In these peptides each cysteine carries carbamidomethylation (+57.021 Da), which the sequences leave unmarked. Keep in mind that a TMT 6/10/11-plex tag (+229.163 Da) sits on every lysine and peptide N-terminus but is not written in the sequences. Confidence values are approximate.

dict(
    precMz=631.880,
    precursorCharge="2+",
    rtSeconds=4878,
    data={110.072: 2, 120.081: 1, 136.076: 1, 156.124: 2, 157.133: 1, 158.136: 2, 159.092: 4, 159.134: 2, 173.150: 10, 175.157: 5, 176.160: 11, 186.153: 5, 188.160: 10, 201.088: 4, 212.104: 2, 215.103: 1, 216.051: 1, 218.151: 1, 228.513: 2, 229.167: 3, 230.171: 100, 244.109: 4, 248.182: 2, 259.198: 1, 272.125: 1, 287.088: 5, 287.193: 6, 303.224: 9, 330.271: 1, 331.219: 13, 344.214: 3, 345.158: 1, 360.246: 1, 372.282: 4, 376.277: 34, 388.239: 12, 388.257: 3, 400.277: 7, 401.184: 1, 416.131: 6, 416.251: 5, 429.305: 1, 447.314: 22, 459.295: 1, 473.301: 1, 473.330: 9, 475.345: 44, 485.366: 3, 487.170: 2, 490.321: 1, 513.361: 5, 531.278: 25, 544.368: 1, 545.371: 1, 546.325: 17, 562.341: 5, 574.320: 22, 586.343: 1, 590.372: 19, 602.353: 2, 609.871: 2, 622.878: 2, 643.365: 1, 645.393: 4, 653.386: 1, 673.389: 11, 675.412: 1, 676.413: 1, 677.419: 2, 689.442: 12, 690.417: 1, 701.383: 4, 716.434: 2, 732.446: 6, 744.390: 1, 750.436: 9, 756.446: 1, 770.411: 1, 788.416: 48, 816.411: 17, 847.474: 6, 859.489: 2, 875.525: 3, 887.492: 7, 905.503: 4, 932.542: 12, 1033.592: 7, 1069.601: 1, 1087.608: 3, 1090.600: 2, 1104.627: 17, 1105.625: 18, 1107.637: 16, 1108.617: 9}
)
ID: TGWVDVK
Certainty: 99%
Next best: none found
Mods: only the fixed ones
Cleavages seen: 6 of 6
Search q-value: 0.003
Protein match: Phosphoglycerate mutase 1 (GPM1, P00950)
Residues: 21-27
Species: Saccharomyces cerevisiae
Measured neutral mass: 1261.745 Da
Cleavage: one end was not made by the enzyme
Order not fixed by the main ion series: none
Interpreted peaks:
159.092  W immonium
230.171  intact tag
303.224  a1
331.219  b1
360.246  a2
376.277  y1
388.239  b2
401.184  int(WVD)
475.345  y2
546.325  a3
574.320  b3
590.372  y3
622.878  prec-H2O(2+)
645.393  a4
673.389  b4
689.442  y4
770.411  b5-H2O
788.416  b5
859.489  a6
875.525  y5
887.492  b6
932.542  y6

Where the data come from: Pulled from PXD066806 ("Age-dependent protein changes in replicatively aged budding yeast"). Sample species: Saccharomyces cerevisiae. Recorded for this sample: strain: BY4743 (diploid); material: isolated nuclei. Protease: trypsin. Spectra were acquired on Q Exactive.